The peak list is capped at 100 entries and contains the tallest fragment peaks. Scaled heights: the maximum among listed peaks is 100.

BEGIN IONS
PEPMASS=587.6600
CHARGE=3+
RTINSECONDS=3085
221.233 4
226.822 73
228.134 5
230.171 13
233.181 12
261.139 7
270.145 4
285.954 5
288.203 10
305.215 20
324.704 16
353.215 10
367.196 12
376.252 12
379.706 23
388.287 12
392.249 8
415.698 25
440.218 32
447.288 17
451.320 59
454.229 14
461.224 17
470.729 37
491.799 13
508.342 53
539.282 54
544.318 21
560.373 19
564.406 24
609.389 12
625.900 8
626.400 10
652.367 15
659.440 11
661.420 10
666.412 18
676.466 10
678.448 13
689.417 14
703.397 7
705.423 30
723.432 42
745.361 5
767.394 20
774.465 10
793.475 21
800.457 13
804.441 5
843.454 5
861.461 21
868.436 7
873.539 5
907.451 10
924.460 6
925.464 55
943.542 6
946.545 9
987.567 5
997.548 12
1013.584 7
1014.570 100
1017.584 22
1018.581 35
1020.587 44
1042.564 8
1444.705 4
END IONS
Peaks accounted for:
- y1 +K[+304.2071], 451.320
- y2 +G, 508.342
- y3 +T, 609.389
- y4 +G, 666.412
- y5 +G, 723.432
- b1 +[+304.2071]-S, 392.249
- b2 +M[+15.9949], 539.282
- b3 +I, 652.367
- b4 +D, 767.394
- b5 +T, 868.436
- b6 +G, 925.464
- y4-H2O++, 324.704
- y5-H2O, 705.423
- y5-H2O++, 353.215
- b4-CH4SO, 703.397
- b5-CH4SO, 804.441
- b6-CH4SO, 861.461
- b6-H2O, 907.451
- GIG internal, 228.134
- intact tag, 305.215
Top candidate: [+304.2071]-SM[+15.9949]IDTGIGGTGK[+304.2071]
Conf.: very high
Explained intensity: 37% | Bond coverage: 11 of 11 | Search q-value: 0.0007

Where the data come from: Enzymatic digestion was performed using trypsin. For these measurements the instrument was Orbitrap Fusion Lumos.